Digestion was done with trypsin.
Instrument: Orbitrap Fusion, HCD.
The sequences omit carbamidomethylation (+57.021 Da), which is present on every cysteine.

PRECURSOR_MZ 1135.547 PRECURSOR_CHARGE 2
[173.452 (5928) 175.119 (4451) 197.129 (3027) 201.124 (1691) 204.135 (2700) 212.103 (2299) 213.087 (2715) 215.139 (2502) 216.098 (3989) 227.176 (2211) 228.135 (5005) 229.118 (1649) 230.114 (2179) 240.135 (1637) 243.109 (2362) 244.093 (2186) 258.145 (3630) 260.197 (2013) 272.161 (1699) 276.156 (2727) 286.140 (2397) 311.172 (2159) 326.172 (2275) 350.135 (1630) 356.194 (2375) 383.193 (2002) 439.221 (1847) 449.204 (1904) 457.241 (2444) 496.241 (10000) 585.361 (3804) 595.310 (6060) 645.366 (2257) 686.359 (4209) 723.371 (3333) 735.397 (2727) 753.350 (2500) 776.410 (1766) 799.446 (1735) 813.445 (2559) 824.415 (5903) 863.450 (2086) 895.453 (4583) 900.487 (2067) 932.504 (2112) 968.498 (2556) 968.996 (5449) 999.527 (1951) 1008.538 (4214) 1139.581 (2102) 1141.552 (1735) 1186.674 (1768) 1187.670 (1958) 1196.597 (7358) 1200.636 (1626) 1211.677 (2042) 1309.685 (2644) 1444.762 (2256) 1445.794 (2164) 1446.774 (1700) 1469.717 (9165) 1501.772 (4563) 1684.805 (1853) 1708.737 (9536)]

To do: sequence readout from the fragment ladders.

From precursor m/z 1135.547 and charge 2+, the neutral mass comes to 2269.079 Da.

y series (read from the C-terminus; start 19.018, water plus a proton):
y2 276.156: +257.138 = maybe E + K, or R + T; order not shown
y3 439.221: +163.065 = Y
y4 496.241: +57.020 = G
y5 595.310: +99.069 = V
y6 723.371: +128.061 = Q
y7 824.415: +101.044 = T
y8 895.453: +71.038 = A
y9 1008.538: +113.085 = L/I
y10 1139.581: +131.043 = M
y11 1196.597: +57.016 = G
y12 1309.685: +113.088 = L/I
y 1684.805: +375.120 = unidentified residues
Spacing between the final y ion and MH+: 585.28 = unidentified residues

The b-ion series, read from the N-terminus, with a start of 1.007 (one proton):
b2 228.135: +227.128 = maybe A + R, or L/I + N, or Q + V; order not shown
b3 356.194: +128.059 = Q
b4 457.241: +101.047 = T

b 457.241 plus y 1684.805 differs from the neutral mass plus two protons by 129.05 = E

Putting the steps together: (227.128 Da)QTE(375.120 Da)LGMLATQVGY(257.138 Da). This is not a full sequence. Mass does not tell L from I, so L stands for either.

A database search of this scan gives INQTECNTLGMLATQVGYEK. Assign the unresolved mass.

227.128 = IN (calculated 227.127)
375.120 = C(cam)NT (calculated 375.121)
257.138 = EK (calculated 257.138)
Total: 2269.072 Da calculated, 2269.079 Da from the precursor.

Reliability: 0.99
Matched peaks: 496.241: y4+, 1196.597: y11+, 595.310: y5+, 824.415: y7+, 228.135: b2+, 895.453: y8+, 1008.538: y9+, 258.145: y2-H2O+, 723.371: y6+, 276.156: y2+, 1309.685: y12+, 457.241: b4+, 356.194: b3+, 1139.581: y10+, 449.204: int VGYE, 1684.805: y15+, 439.221: y3+, 272.161: int TLG, 350.135: int GYE